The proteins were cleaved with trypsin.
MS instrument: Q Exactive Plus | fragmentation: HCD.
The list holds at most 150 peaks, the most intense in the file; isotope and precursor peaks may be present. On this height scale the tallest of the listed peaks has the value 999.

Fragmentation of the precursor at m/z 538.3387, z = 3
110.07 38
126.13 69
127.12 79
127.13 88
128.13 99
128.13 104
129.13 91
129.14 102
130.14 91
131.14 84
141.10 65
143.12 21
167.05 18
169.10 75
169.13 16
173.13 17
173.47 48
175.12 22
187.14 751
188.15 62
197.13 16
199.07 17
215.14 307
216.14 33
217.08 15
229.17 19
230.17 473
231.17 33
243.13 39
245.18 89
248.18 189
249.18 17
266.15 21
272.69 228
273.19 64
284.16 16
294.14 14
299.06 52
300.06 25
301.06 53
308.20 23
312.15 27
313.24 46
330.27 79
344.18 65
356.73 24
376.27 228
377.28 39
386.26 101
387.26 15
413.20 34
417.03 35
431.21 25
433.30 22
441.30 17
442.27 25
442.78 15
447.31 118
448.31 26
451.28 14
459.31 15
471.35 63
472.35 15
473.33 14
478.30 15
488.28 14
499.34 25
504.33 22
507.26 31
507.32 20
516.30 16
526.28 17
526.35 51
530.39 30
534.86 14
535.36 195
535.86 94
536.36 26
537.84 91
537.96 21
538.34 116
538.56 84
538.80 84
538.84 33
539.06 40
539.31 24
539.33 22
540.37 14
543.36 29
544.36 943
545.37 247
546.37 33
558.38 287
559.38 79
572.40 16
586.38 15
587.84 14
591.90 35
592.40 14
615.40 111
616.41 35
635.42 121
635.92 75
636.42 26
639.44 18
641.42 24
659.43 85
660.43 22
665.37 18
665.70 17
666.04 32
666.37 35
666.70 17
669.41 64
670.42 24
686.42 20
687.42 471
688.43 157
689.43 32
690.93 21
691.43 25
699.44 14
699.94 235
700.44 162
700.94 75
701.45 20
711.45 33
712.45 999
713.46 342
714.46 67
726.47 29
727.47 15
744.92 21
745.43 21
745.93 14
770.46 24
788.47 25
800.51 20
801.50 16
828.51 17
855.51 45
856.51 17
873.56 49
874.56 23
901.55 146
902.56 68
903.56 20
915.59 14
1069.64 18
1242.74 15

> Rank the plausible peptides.
TLESLK(tmt)PAPAK(tmt) - 99%

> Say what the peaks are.
126.13 tag reporter; 127.12 tag reporter; 127.13 tag reporter; 128.13 tag reporter; 128.13 tag reporter; 129.13 tag reporter; 129.14 tag reporter; 130.14 tag reporter; 131.14 tag reporter; 141.10 PA-28 internal; 169.10 PA internal; 187.14 a2; 188.15 a2 13C; 197.13 b2-18; 199.07 ES-18 internal; 215.14 b2; 216.14 b2 13C; 217.08 ES internal; 230.17 intact tag; 231.17 intact tag 13C; 243.13 LE internal; 266.15 PAP internal; 272.69 y3^2; 273.19 y3^2 13C; 308.20 y4^2; 344.18 b3; 356.73 y5^2; 376.27 y1; 377.28 y1 13C; 413.20 b4-18; 431.21 b4; 442.27 b6-18^2; 442.78 b6-18^2 13C; 447.31 y2; 448.31 y2 13C; 451.28 b6^2; 471.35 LK(tmt) internal; 472.35 LK(tmt) internal 13C; 526.28 b5-18; 526.35 y3-18; 535.36 y6^2; 535.86 y6^2 13C; 536.36 y6^2 13C2; 538.34 p^3; 540.37 SLK(tmt)-18 internal; 544.36 y3; 545.37 y3 13C; 546.37 y3 13C2; 558.38 SLK(tmt) internal; 559.38 SLK(tmt) internal 13C; 591.90 y7^2; 592.40 y7^2 13C; 615.40 y4; 616.41 y4 13C; 635.42 y8^2; 635.92 y8^2 13C; 636.42 y8^2 13C2; 639.44 LK(tmt)PA internal; 687.42 ESLK(tmt) internal; 688.43 ESLK(tmt) internal 13C; 689.43 ESLK(tmt) internal 13C2; 690.93 y9-18^2; 691.43 y9-18^2 13C; 699.94 y9^2; 700.44 y9^2 13C; 700.94 y9^2 13C2; 701.45 y9^2 13C3; 712.45 y5; 713.46 y5 13C; 714.46 y5 13C2; 873.56 a6; 874.56 a6 13C; 901.55 b6; 902.56 b6 13C; 903.56 b6 13C2; 1069.64 b8